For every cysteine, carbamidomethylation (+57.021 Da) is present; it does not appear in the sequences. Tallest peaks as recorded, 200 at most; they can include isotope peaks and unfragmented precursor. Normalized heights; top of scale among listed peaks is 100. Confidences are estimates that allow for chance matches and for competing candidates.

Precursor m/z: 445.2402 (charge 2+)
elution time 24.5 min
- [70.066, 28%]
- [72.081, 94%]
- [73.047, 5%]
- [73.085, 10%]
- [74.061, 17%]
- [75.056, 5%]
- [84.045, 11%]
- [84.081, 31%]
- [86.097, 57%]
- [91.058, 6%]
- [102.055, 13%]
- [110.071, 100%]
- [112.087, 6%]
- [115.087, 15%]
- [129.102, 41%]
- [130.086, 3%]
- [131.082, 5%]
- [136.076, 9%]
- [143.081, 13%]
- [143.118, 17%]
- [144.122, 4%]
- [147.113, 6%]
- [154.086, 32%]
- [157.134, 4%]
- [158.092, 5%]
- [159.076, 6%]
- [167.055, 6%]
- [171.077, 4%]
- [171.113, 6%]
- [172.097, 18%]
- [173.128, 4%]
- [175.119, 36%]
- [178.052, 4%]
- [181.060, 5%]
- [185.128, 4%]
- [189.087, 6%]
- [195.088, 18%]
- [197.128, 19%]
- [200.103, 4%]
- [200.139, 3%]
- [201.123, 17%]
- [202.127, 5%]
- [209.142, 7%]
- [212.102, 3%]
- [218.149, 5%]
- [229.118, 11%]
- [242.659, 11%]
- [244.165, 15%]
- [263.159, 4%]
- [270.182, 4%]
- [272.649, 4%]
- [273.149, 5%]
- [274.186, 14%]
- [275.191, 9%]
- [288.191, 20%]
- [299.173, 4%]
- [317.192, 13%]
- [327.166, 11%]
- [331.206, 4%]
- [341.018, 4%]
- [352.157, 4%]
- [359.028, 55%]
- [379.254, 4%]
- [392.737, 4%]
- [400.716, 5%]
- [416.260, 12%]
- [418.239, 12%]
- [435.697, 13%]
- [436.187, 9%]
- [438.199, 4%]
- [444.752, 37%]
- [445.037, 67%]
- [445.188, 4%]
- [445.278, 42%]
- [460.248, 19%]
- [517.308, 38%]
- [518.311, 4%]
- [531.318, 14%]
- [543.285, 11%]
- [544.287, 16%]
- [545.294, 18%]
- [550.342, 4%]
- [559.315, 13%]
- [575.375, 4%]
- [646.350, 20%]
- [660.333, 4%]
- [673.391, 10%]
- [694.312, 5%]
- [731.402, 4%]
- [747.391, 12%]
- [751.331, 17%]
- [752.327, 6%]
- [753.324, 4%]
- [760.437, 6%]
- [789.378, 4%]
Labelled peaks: 175.12 is y(1); 274.19 is y(2); 331.21 is y(3); 460.25 is y(4); 559.32 is y(5); 646.35 is y(6); 747.39 is y(7); 143.08 is b(2); 158.09 is y(1)-17; 400.72 is y(8)-18(2+); 115.09 is a(2); 72.08 is imm(V); 74.06 is imm(T); 84.05 is imm(E-18); 102.06 is imm(E); 112.09 is imm(R-17); 73.09 is imm(V) M+1
Likeliest peptide: AATSVEGVR (0.99)
Intensity explained: 23%
Bonds covered: 7 of 8
Protein match: Long-chain-fatty-acid--CoA ligase (RAM_42335, A0A9R0UDG6)
Measured neutral mass: 888.466 Da
Likely also present: ESGVTVAAR, charge 2, m/z 445.24; its peaks: 317.19 is y(3); 416.26 is y(4); 517.31 is y(5); 673.39 is y(7)

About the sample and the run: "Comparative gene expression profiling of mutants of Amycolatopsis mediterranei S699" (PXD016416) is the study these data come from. Organism of origin: Amycolatopsis mediterranei S699. Sample details: material: cells. Cleavage enzyme: trypsin. What were the spectra measured on? Q Exactive.